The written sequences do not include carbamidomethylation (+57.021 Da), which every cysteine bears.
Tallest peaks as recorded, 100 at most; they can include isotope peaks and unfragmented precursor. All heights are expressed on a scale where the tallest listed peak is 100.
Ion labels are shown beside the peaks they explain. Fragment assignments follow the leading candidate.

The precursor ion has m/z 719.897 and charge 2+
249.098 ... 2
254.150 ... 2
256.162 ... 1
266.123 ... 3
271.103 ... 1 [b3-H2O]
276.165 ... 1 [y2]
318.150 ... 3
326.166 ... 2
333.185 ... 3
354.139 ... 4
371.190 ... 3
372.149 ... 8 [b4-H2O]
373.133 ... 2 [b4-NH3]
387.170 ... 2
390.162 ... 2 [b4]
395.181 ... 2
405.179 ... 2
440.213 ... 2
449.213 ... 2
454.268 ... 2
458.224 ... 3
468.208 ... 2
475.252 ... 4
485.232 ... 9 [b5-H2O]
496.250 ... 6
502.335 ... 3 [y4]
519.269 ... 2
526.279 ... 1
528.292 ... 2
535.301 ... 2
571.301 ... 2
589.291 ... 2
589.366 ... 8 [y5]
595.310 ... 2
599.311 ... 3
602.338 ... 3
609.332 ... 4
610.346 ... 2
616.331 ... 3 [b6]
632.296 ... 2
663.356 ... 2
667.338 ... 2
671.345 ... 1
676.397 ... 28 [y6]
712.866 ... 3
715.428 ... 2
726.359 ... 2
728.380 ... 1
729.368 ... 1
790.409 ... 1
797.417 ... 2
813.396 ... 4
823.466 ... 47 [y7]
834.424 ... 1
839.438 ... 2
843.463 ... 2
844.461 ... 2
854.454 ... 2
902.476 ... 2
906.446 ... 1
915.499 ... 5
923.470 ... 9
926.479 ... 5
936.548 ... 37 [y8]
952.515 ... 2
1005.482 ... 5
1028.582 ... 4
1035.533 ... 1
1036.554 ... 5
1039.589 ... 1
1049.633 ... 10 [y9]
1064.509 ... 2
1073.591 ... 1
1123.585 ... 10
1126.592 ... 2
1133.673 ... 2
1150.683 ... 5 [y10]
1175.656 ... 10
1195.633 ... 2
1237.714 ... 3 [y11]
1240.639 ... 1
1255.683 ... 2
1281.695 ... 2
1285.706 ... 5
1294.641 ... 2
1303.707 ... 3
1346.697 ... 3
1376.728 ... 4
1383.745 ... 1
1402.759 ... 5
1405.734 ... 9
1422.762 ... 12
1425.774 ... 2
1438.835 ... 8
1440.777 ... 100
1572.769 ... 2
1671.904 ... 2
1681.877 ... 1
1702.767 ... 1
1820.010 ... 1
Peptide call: NSSTLLFSSLITR
Chance of being right: 99%
Modified residues: none
Molecular formula: C63H107N17O21
Theoretical neutral mass: 1437.7827 Da
Matched intensity: 32%
Bond coverage: 9 of 12
Protein: tRNA (32-2'-O)-methyltransferase regulator THADA (Thada, A8C756)
Organism: Mus musculus
Residues the ladder does not order: N1-S2, T12-R13

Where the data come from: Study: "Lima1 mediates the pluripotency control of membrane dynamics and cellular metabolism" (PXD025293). This one is from Mus musculus. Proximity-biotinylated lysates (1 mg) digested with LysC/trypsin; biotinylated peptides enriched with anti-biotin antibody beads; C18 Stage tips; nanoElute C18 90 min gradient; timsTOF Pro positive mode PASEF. Sample conditions: treatment: proximity-dependent biotinylation of Lima1 interactors; extract: anti-biotin antibody enrichment of biotinylated peptides. The proteins were cleaved with trypsin. The instrument used was timsTOF Pro. Charge deconvolution was applied to those fragments whose charge was readable.